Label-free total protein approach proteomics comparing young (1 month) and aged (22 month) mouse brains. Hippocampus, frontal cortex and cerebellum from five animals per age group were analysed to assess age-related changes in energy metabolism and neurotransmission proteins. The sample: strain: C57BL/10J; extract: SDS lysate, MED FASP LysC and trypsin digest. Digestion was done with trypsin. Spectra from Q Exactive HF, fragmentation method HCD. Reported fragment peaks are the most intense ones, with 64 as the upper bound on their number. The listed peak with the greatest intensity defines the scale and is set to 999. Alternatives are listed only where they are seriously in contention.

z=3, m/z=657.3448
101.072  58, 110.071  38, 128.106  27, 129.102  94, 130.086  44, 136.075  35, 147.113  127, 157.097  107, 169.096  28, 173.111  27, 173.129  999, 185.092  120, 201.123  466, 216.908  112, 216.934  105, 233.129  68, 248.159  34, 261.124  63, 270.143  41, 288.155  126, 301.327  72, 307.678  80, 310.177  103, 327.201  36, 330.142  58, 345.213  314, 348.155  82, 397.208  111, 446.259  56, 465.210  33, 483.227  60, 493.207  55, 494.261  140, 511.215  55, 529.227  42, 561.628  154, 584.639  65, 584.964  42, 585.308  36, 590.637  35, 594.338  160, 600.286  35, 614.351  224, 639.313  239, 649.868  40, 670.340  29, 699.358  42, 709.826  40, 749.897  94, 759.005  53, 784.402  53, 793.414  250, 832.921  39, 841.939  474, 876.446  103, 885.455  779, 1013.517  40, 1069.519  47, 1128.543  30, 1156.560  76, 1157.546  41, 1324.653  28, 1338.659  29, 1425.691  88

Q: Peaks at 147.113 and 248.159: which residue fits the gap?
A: Observed 101.046, residue mass 101.048, matched to threonine (T).

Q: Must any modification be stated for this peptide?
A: None to report.

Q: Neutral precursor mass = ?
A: 1969.013 Da [(m/z − 1.00728) × 3].

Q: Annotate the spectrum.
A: y1 = 147.113, y2 = 248.159, y3 = 345.213, y3 2+ = 173.111, y4 = 446.259, y6 = 614.351, y6 2+ = 307.678, y11 = 1013.517, y12 = 1128.543, y15 2+ = 749.897, y16 2+ = 793.414, y17 2+ = 841.939, y17 3+ = 561.628, y18 2+ = 885.455, y18 3+ = 590.637, b2 = 201.123, b3 = 288.155, y1-H2O = 129.102, y1-NH3 = 130.086, y3-H2O = 327.201, y16-H2O 2+ = 784.402, y18-H2O 2+ = 876.446, b3-H2O = 270.143, b14-H2O = 1338.659, a2 = 173.129, internal SP-CO = 157.097, internal AP = 169.096, internal SP = 185.092

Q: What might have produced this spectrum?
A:
* TVSPSTIRDGPSSAPATPTK - 0.99